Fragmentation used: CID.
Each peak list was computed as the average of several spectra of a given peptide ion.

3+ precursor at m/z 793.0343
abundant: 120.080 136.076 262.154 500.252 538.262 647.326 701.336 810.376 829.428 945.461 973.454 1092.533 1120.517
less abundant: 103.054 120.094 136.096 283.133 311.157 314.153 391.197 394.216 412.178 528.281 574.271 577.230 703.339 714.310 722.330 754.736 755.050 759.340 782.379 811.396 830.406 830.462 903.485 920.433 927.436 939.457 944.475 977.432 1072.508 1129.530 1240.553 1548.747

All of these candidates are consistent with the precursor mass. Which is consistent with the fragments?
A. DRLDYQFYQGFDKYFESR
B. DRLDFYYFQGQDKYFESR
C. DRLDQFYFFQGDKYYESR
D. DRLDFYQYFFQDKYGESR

The answer is B. Matched fragment ions of the b and y series: 9 for A, 15 for B, 4 for C and 7 for D.

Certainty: confident, 99%
Fragment annotation: y2 = 262.15 | y3 = 391.20 | y4 = 538.26 | y5 = 701.34 | y6 = 829.43 | y7 = 944.48 | y8 = 1072.51 | y9 = 1129.53 | y14++ = 939.46 | b4 = 500.25 | b5 = 647.33 | b6 = 810.38 | b7 = 973.45 | b8 = 1120.52 | b14++ = 920.43 | y6-H2O = 811.40 | y7-NH3 = 927.44 | y10-NH3 = 1240.55 | b13-NH3++ = 830.41 | a7 = 945.46 | a8 = 1092.53 | QGQ internal = 314.15 | Imm-F = 120.08 | Imm-Y = 136.08